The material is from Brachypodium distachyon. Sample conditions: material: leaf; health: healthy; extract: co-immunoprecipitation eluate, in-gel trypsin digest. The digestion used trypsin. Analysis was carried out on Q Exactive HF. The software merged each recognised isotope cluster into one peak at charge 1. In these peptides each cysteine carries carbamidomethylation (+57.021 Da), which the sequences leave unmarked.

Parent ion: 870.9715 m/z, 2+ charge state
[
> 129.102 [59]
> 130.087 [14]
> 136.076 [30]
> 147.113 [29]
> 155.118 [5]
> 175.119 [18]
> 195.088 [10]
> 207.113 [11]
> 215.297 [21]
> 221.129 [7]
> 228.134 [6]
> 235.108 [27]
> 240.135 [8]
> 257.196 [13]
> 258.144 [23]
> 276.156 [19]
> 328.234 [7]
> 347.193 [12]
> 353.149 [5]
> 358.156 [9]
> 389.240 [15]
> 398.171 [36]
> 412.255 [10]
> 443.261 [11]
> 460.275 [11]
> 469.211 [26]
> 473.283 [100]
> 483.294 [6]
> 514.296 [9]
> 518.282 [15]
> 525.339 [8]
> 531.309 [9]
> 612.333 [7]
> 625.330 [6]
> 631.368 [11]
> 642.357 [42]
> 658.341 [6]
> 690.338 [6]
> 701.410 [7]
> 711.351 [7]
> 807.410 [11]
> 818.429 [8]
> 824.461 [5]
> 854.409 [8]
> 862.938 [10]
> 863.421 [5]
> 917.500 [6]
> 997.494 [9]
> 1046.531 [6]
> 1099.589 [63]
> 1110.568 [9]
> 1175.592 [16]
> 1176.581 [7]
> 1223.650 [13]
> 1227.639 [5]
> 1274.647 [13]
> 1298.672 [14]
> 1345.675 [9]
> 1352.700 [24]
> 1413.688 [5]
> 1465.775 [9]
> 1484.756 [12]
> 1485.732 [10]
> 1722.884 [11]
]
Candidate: KKADAQPEEIIEIEK (almost certain, 99%)
Molecular formula: C76H129N19O27
Calculated mass: 1739.9305 Da
Matched intensity: 47%
Bond coverage: 11 of 14
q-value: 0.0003
Protein's organism: Brachypodium distachyon
Fragment ions: y1-H2O 129.102, y1-NH3 130.087, y1 147.113, b2 257.196, y2-H2O 258.144, y2 276.156, b3 328.234, y3 389.240, b4 443.261, b5 514.296, y4 518.282, b11²⁺ 612.333, b6-NH3 625.330, y5 631.368, b6 642.357, PEEIIE internal 711.351, b9 997.494, y9 1099.589, b10 1110.568, b11 1223.650, y10 1227.639, y11 1298.672, b12 1352.700, y12 1413.688, b13 1465.775, y13 1484.756